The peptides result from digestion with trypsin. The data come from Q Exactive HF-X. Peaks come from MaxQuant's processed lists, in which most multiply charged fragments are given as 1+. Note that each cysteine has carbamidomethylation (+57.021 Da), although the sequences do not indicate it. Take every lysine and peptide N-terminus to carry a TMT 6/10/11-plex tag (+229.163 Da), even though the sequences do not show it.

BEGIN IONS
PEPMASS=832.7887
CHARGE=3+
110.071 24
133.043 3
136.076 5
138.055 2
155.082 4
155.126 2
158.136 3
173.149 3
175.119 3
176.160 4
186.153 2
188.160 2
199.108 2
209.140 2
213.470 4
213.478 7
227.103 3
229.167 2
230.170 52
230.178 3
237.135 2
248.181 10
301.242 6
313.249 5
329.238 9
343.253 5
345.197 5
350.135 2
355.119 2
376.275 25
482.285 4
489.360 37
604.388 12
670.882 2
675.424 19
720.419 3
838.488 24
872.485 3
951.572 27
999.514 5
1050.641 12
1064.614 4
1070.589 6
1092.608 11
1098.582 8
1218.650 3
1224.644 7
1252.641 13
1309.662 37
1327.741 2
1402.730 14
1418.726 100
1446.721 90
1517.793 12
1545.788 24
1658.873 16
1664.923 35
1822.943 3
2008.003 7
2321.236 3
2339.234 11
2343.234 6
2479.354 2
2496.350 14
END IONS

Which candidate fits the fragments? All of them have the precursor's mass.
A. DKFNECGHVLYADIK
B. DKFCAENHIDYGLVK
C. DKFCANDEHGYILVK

A, peptide DKFNECGHVLYADIK. Matching b and y ions: 16 for A, 2 for B and 3 for C.

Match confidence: high, 99%
Labelled peaks: H immonium = 110.071, C(cam) immonium = 133.043, Y immonium = 136.076, internal HV-CO = 209.140, intact tag = 230.170, internal HV = 237.135, b1 = 345.197, internal YAD = 350.135, internal CGH = 355.119, y1 = 376.275, b4²⁺ = 482.285, y2 = 489.360, y3 = 604.388, y4 = 675.424, y5 = 838.488, y6 = 951.572, y7 = 1050.641, a5 = 1064.614, b5 = 1092.608, a6 = 1224.644, b6 = 1252.641, b7 = 1309.662, a8 = 1418.726, b8 = 1446.721, a9 = 1517.793, b9 = 1545.788, b10 = 1658.873, b13 = 2008.003, prec = 2496.350